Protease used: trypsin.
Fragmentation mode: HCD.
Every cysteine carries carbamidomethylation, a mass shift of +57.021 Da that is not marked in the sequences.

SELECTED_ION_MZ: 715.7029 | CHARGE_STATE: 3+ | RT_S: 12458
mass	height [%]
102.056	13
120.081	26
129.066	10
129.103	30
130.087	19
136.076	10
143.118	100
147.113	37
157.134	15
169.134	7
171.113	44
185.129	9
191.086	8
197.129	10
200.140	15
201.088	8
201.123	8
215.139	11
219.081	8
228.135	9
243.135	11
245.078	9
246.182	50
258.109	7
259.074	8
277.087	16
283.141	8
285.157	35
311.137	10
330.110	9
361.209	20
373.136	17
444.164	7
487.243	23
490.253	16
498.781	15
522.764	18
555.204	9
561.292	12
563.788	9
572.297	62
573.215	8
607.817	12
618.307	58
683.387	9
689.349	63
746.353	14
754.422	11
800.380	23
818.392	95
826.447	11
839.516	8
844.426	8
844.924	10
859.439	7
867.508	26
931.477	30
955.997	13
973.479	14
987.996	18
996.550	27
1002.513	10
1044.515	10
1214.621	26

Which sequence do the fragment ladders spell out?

Precursor m/z 715.7029 at 3+ works out to 2144.087 Da neutral mass.

y series, read from the C-terminus, starting from water plus a proton (19.018):
y1 147.113: +128.095 = K
y2 246.182: +99.069 = V
y3 361.209: +115.027 = D
y4 490.253: +129.044 = E
y5 561.292: +71.039 = A
y6 618.307: +57.015 = G
y7 689.349: +71.042 = A
y8 818.392: +129.043 = E
y9 931.477: +113.085 = L/I
y10 1002.513: +71.036 = A
Last y ion to MH+: 1142.58 = a gap of unknown composition

For the b series, read from the N-terminus and start from a proton (1.007):
b2 171.113: +170.106 = maybe A + V, or G + L/I; order not shown
b3 285.157: +114.044 = N
b? 683.387: +398.230 = a gap of unknown composition
b? 754.422: +71.035 = A
b? 867.508: +113.086 = L/I
b? 996.550: +129.042 = E
b? 1214.621: +218.071 = maybe A + M(+15.99), or M + S; order not shown

b 996.550 plus y 1002.513 differs from the neutral mass plus two protons by 147.04 = M(+15.99)

Reading, N- to C-terminus: (170.106 Da)N(398.230 Da)ALEM(ox)ALEAGAEDVK (unresolved stretches are given as masses). Read L as L or I.

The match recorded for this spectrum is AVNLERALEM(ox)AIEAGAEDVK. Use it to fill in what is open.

AV accounts for the 170.106 gap (calc. 170.106).
LER accounts for the 398.230 gap (calc. 398.228).
The whole peptide comes to 2144.078 Da, against 2144.087 measured.

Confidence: 99%
Peak labels: 147.113: y(1); 246.182: y(2); 361.209: y(3); 490.253: y(4); 561.292: y(5); 618.307: y(6); 689.349: y(7); 818.392: y(8); 931.477: y(9); 1002.513: y(10); 987.996: y(18)++; 171.113: b(2); 285.157: b(3); 683.387: b(6); 754.422: b(7); 867.508: b(8); 996.550: b(9); 498.781: b(9)++; 572.297: b(10)++; 1214.621: b(11); 607.817: b(11)++; 129.103: y(1)-H2O; 130.087: y(1)-NH3; 800.380: y(8)-H2O; 955.997: y(18)-CH4SO++; 563.788: b(10)-NH3++; 143.118: a(2); 839.516: a(8); 129.066: internal AG; 157.134: internal AL-CO; 185.129: internal AL; 191.086: internal M(ox)A-CO; 200.140: internal NL-CO; 201.088: internal EA; 215.139: internal LE-CO; 219.081: internal M(ox)A; 228.135: internal NL; 243.135: internal LE; 245.078: internal ED; 258.109: internal EAG; 259.074: internal EM(ox)-H2O; 277.087: internal EM(ox); 373.136: internal GAED; 102.056: imm E